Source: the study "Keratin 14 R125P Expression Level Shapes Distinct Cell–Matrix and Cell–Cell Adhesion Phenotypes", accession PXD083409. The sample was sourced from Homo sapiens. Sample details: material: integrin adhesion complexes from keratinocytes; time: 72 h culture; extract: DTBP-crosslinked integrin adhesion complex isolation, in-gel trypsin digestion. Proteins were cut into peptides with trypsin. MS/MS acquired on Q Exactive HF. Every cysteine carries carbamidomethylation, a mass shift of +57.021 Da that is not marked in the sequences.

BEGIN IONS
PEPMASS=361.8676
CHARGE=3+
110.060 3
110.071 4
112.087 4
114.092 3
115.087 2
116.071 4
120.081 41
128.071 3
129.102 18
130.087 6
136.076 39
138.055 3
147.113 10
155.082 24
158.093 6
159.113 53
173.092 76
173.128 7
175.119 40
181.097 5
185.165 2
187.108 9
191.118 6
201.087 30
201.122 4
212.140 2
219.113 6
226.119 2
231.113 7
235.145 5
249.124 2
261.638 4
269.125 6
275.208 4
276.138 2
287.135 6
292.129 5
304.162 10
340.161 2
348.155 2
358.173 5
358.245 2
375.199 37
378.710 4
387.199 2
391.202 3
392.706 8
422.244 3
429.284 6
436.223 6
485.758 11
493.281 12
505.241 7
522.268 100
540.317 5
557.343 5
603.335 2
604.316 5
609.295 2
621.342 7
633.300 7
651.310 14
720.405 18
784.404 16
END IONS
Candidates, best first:
  LSVYQAM[Oxidation]KK [firm, 99%]
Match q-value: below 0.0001; Source protein: Plectin (PLEC, Q15149); Residues: 4084-4092; Taxon: Homo sapiens; Order taken from the database: none
Peak annotations: 129.102 is y1-H2O, 130.087 is y1-NH3, 136.076 is immonium Y, 147.113 is y1, 173.128 is a2, 201.122 is b2, 275.208 is y2, 358.245 is y3-CH4SO, 392.706 is y6++, 422.244 is y3, 429.284 is y4-CH4SO, 485.758 is y8++, 493.281 is y4, 557.343 is y5-CH4SO, 604.316 is y5-NH3, 621.342 is y5, 720.405 is y6-CH4SO, 784.404 is y6